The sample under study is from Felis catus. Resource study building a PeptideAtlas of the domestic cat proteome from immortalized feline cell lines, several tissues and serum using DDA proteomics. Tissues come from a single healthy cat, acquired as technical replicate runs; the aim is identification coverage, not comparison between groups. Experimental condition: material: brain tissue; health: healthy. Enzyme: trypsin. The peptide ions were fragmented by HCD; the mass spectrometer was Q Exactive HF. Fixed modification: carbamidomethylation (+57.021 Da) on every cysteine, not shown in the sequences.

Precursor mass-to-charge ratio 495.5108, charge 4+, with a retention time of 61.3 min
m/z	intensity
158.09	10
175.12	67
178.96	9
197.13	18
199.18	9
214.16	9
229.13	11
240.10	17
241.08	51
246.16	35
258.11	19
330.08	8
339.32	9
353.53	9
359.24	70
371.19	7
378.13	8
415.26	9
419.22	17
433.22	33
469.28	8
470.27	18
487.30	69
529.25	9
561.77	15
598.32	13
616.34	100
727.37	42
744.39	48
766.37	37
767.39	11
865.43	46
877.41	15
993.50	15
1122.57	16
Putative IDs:
  KIHEEEVQELQEQLAR: 99%
Theoretical neutral mass: 1978.0120 Da
Precursor error: +1.1 ppm
Cleavages seen: 10 of 15
Protein match: Glial fibrillary acidic protein (GFAP, A0ABI7WV05)
Residues: 202-217
Organism: Felis catus
Residues the ladder does not order: K1-E6
Peaks accounted for:
616.34,y5
359.24,y3
487.30,y4
175.12,y1
744.39,y6
865.43,b7
727.37,y6-NH3
766.37,b6
246.16,y2
433.22,b7++
258.11,internal QE
470.27,y4-NH3
240.10,internal QE-H2O
993.50,b8
561.77,b9++
598.32,y5-H2O
229.13,y2-NH3
158.09,y1-NH3
371.19,internal QEL